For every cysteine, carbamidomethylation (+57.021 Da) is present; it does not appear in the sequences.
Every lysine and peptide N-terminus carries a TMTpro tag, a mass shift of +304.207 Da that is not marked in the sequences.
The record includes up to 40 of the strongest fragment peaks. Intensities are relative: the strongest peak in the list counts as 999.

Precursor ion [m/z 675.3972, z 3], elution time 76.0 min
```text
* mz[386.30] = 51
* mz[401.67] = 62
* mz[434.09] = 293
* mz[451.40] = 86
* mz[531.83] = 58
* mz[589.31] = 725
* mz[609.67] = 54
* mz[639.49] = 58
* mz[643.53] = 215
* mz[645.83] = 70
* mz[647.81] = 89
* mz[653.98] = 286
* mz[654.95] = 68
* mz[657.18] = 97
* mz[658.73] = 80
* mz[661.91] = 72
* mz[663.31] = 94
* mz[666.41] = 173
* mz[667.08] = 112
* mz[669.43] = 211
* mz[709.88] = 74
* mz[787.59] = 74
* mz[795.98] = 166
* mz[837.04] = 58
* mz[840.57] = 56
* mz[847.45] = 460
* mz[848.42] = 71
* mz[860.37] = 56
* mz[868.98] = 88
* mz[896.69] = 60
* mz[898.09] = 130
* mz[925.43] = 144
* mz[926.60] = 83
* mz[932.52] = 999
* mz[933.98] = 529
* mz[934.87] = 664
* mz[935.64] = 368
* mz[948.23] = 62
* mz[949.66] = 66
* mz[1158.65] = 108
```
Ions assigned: y_7 at 847.45; y_10 at 1158.65; y_11²⁺ at 795.98; b_6²⁺ at 645.83; b_7²⁺ at 709.88; b_9²⁺ at 840.57; b_10²⁺ at 868.98; b_11²⁺ at 925.43; b_1 or b_2²⁺ at 434.09; b_5²⁺ or y_5-NH3 at 589.31; prec-H2O³⁺ at 669.43; y_7 13C at 848.42
Putative peptide: EKPVDLQNFGLR (confidence 0.99)
Formula: C79[13C]14H152N20[15N]4O25
Monoisotopic mass: 2023.1712 Da
Mass error: -0.7 ppm
Intensity explained: 34%
Cleavages seen: 8 of 11
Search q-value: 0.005
Source protein: SWI/SNF complex subunit SMARCC1 (SMARCC1, Q92922)
Protein positions: 591-602
Organism: Homo sapiens
Observed mass: 2023.170 Da

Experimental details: Taxon: Homo sapiens. Urea lysis, reduction/alkylation, LysC/trypsin digestion, TMTpro 16-plex labelling, high-pH RP fractionation (24 proteome fractions; Fe-NTA then TiO2 phosphoenrichment), nanoLC C18 120 min on Orbitrap Fusion Lumos, SPS-MS3 for proteome, HCD MS2 for phosphoproteome. Sample conditions: material: cultured cells; health: pancreatic ductal adenocarcinoma (KRAS mutant); extract: total peptides (global proteome); multiplexed conditions: SCH772984 1 uM vs vehicle (DMSO), 1 h and 24 h; fraction: 15. Digestion of the proteins employed trypsin. The instrument was Orbitrap Fusion Lumos, and the fragmentation method was CID. Fragment masses are of low resolution, good to about 0.5 m/z.